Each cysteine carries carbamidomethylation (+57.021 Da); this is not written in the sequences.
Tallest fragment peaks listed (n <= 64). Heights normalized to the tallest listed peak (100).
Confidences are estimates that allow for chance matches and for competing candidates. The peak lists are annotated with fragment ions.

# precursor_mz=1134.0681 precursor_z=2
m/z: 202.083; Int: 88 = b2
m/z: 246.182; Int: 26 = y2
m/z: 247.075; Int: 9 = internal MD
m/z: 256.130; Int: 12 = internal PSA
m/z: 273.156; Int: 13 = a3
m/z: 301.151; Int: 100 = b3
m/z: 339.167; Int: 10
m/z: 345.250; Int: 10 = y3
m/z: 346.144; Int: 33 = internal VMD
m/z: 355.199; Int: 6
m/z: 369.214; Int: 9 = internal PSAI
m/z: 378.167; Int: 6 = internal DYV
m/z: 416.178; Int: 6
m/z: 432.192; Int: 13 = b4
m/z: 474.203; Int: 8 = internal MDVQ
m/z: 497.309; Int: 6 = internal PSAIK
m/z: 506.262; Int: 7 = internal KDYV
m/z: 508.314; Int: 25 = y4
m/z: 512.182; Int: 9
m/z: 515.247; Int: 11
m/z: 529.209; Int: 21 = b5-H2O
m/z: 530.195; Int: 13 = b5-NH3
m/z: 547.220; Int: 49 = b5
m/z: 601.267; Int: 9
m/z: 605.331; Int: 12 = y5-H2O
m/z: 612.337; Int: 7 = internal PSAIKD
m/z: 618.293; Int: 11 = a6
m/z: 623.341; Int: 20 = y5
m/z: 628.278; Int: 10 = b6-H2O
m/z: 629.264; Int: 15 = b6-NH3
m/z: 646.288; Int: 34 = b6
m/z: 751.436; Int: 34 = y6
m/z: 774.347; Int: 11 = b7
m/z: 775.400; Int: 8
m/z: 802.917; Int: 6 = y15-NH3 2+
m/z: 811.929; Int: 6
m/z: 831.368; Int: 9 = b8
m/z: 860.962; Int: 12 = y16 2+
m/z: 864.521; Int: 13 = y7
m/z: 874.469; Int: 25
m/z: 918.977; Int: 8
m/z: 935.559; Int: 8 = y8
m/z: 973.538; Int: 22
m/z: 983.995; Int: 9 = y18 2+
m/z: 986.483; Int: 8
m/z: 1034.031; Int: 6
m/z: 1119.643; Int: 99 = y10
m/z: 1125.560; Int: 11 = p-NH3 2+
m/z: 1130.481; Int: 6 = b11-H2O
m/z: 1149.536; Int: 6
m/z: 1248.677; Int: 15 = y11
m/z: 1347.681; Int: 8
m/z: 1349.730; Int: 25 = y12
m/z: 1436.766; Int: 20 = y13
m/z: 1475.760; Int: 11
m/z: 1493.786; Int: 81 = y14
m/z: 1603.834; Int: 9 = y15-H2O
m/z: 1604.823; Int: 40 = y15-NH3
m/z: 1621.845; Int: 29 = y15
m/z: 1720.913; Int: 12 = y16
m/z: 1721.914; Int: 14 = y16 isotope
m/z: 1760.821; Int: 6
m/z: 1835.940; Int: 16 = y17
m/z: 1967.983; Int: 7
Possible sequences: {"SNVMDVQGSTEPSAIKDYVVK": 0.99}
Mods: none; Formula: C97H159N25O35S; Calculated monoisotopic mass: 2266.1151 Da; Error: +2.9 ppm; Cleavages seen: 17 of 20; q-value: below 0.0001; Neutral mass: 2266.122 Da; Order taken from the database: S1-N2, P12-S13, V20-K21

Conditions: The sample analysed here came from Cricetulus griseus. Recorded for this sample: strain: CHO-K1GS (non-antibody producing); material: cell pellet; medium: CD FortiCHO with 4 mM L-glutamine; treatment: cycloheximide before harvest; dose: 100 µg/ml for 5 min; time: 96 h (exponential phase). Digestion enzyme: trypsin. Recorded with HCD fragmentation (instrument: Orbitrap Eclipse).